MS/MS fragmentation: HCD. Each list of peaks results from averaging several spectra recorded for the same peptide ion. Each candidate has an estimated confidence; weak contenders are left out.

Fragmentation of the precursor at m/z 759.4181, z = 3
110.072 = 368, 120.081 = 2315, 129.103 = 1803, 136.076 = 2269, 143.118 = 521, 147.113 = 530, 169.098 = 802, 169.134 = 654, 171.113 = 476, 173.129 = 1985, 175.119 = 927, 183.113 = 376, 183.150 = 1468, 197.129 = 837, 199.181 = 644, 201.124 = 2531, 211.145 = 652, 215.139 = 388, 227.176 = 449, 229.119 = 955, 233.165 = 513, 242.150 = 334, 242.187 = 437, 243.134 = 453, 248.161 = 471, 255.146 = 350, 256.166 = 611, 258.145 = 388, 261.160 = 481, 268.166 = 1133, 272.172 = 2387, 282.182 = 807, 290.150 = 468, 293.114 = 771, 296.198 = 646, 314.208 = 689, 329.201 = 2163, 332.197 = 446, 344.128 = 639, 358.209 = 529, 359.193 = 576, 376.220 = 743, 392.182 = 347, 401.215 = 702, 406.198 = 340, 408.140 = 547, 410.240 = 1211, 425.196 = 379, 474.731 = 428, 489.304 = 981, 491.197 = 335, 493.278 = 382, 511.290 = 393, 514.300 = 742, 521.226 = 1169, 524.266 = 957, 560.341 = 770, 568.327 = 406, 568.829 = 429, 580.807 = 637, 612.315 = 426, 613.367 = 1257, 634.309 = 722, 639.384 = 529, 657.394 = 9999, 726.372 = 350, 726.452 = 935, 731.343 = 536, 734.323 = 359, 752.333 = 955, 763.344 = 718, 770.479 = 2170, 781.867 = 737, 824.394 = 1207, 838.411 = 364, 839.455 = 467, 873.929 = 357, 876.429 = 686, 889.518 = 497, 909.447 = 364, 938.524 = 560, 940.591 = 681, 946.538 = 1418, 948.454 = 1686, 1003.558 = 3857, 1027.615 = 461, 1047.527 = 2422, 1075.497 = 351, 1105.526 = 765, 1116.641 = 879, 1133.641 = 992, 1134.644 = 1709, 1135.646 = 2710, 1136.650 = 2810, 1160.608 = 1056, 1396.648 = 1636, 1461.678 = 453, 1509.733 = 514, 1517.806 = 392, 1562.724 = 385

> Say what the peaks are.
y1 (175.12), y2 (272.17), y3 (401.22), y4 (514.30), y5 (613.37), y6 (726.45), y7 (889.52), y8 (946.54), y9 (1003.56), y10 (1116.64), b2 (229.12), b7 (752.33), b8^2 (425.20), b9 (948.45), b9^2 (474.73), b10 (1047.53), b10^2 (524.27), b11 (1160.61), b11^2 (580.81), b18^2 (938.52), y2-NH3 (255.15), y9-H2O^2 (493.28), b7-H2O (734.32), a2 (201.12), internal-APV (268.17), internal-PVV (296.20), internal-YIV (376.22), internal-YIVL (489.30), H immonium (110.07), Y immonium (136.08)

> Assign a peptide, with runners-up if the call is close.
DLNNHSAPVVLLGGYIVLEPR, firm, 99%

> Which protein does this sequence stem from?
Deoxyribose operon repressor (deoR, P0ACK5), residues 41 to 61.